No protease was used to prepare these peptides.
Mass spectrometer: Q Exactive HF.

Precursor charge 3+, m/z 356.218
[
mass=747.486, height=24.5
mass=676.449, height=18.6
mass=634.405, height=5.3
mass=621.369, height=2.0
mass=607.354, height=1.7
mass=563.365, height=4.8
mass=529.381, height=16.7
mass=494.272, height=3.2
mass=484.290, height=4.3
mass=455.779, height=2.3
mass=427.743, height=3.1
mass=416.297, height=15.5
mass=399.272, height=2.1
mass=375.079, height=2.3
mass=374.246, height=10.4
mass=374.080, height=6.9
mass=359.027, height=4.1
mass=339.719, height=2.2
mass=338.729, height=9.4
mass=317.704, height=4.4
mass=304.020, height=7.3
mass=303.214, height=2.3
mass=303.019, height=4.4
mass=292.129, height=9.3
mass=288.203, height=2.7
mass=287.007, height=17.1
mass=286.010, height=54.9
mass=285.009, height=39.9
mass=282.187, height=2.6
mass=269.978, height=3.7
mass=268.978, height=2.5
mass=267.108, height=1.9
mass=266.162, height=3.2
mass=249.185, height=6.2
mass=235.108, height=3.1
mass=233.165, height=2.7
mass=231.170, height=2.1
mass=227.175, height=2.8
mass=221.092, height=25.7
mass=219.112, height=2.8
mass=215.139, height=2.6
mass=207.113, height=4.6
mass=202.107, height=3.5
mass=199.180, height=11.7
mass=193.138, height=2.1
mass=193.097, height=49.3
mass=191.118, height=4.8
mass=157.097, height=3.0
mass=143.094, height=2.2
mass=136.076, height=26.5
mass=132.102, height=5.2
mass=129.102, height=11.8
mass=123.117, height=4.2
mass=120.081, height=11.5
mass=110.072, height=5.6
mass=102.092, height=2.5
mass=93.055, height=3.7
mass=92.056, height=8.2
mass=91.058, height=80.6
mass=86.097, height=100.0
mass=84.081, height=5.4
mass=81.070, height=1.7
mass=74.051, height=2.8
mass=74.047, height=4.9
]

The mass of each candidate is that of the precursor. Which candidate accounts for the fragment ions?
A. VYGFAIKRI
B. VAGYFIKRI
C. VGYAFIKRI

Candidate C. Matched b and y ion counts: 7 for A, 7 for B and 11 for C.

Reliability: secure
Fragment matches:
| m/z | ion |
|---|---|
| 84.081 | imm(K-NH3) |
| 86.097 | imm(L/I) |
| 120.081 | imm(F) |
| 129.102 | a(2) |
| 132.102 | y(1) |
| 136.076 | imm(Y) |
| 157.097 | b(2) |
| 288.203 | y(2) |
| 292.129 | internal GYA |
| 338.729 | y(5)^2 |
| 374.246 | y(6)^2 |
| 399.272 | y(3)-NH3 |
| 416.297 | y(3) |
| 455.779 | y(7)^2 |
| 484.290 | y(8)^2 |
| 529.381 | y(4) |
| 676.449 | y(5) |
| 747.486 | y(6) |